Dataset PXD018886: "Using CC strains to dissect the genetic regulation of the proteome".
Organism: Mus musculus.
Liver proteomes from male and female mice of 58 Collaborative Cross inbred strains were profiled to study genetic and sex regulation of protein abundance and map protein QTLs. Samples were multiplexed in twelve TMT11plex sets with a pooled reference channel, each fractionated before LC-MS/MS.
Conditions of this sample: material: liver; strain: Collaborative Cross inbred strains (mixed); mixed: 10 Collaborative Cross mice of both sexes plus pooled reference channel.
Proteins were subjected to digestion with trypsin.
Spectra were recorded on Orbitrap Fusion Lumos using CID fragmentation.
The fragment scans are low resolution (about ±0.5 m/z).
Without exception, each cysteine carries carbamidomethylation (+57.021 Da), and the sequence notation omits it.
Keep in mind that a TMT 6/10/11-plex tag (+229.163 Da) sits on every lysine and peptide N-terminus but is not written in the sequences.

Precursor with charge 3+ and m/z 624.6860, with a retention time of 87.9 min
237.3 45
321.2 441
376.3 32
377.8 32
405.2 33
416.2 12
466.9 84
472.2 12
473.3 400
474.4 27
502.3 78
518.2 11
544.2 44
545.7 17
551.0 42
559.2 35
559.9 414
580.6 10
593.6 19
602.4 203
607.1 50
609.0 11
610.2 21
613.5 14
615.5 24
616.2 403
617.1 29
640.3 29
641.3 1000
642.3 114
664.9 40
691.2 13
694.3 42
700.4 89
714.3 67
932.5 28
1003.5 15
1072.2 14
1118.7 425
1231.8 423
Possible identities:
1. AWNIW[Dioxidation]ADIPAPK 80%
2. AW[Dioxidation]NIWADIPAPK 5%
Organism: Mus musculus | Observed mass: 1871.036 Da
Annotation (best match):
376.3 → y1
473.3 → y2
237.3 → y2^2
544.2 → y3
641.3 → y4
321.2 → y4^2
377.8 → y5^2
714.3 → b4
932.5 → b5
466.9 → b5^2
1003.5 → b6
502.3 → b6^2
1118.7 → b7
559.9 → b7^2
1231.8 → b8
616.2 → b8^2
664.9 → b9^2
700.4 → b10^2
551.0 → b7-18^2
474.4 → y2+i
642.3 → y4+i